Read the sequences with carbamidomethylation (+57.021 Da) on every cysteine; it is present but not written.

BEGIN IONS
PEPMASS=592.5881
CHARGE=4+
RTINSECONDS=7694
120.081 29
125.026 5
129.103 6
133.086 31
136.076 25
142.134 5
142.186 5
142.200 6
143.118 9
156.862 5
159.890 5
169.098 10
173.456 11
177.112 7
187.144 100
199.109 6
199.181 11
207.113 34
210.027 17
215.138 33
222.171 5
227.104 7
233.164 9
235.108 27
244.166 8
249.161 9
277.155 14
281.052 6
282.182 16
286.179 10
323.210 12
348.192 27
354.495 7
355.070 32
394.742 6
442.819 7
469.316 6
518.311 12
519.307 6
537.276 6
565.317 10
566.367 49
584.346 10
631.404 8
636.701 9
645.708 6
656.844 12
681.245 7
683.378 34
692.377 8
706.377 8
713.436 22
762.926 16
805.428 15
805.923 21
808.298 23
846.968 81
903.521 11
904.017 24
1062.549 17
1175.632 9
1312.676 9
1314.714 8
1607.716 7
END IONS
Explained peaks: y5 (683.378), y8 +NHQ (1062.549), y9 +I (1175.632), y10 +H (1312.676), y10++ (656.844), y11++ +V (706.377), y12++ +I (762.926), y14++ +PA (846.968), y15++ +L (903.521), b2 +TL (215.138), b3 +A (286.179), a2 (187.144), internal-LPA (282.182), internal-LAY (348.192), internal-PAIVH (518.311), immonium Y (136.076), y15++ iso1 (904.017)
Call: TLAYLLPAIVHINHQPYLER(+6.02), 99%
Calculated mass: 2366.3206 Da
Backbone bonds with an ion: 10 of 19
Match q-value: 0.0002
From protein: Probable ATP-dependent RNA helicase DDX17 (DDX17, Q92841)
Measured neutral mass: 2366.323 Da
Order not shown by the fragments: T1-L2, Y4-L5, P7-A8, N13-Q15, P16-R20

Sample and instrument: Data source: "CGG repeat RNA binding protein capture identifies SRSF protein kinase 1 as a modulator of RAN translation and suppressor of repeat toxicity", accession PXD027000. Species of origin: Homo sapiens. Recorded for this sample: strain: HEK293T; material: cells; extract: FLAG pull-down of PP7-tagged RNA. Digestion of the proteins employed trypsin. How were the spectra acquired? On Orbitrap Fusion, using HCD.